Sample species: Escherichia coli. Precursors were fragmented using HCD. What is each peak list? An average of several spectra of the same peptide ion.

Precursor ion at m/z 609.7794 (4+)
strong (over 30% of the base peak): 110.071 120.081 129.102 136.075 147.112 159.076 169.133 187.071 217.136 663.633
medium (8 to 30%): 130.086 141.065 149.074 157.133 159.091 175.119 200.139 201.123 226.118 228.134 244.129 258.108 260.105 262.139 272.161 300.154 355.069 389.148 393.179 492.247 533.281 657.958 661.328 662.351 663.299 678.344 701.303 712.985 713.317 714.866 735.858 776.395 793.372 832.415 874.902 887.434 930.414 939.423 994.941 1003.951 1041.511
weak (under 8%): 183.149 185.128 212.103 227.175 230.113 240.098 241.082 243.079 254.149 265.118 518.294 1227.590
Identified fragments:
m/z 147.112: y_1
m/z 262.139: y_2
m/z 393.179: y_3
m/z 492.247: y_4
m/z 662.351: y_6
m/z 776.395: y_7
m/z 1041.511: y_9
m/z 1227.590: y_10
m/z 678.344: y_11 2+
m/z 735.858: y_12 2+
m/z 793.372: y_13 2+
m/z 874.902: y_14 2+
m/z 939.423: y_15 2+
m/z 712.985: y_17 3+
m/z 187.071: b_2
m/z 300.154: b_3
m/z 129.102: y_1-H2O
m/z 130.086: y_1-NH3
m/z 244.129: y_2-H2O
m/z 887.434: y_8-NH3
m/z 930.414: y_15-H2O 2+
m/z 994.941: y_16-NH3 2+
m/z 159.076: a_2
m/z 272.161: a_3
m/z 157.133: internal AL-CO
m/z 185.128: internal AL
m/z 230.113: internal QE-CO
m/z 240.098: internal QE-H2O
m/z 258.108: internal QE
m/z 260.105: internal MQ
m/z 389.148: internal MQE
m/z 110.071: H immonium
m/z 136.075: Y immonium
m/z 159.091: W immonium
m/z 713.317: y_17 3+ isotope
Possible identities:
1. DALMQEYDDKWHQNGLVMDK (99%)
Mods: none; Chemical formula: C105H158N28O35S2; Calculated monoisotopic mass: 2435.0886 Da; Intensity explained: 64%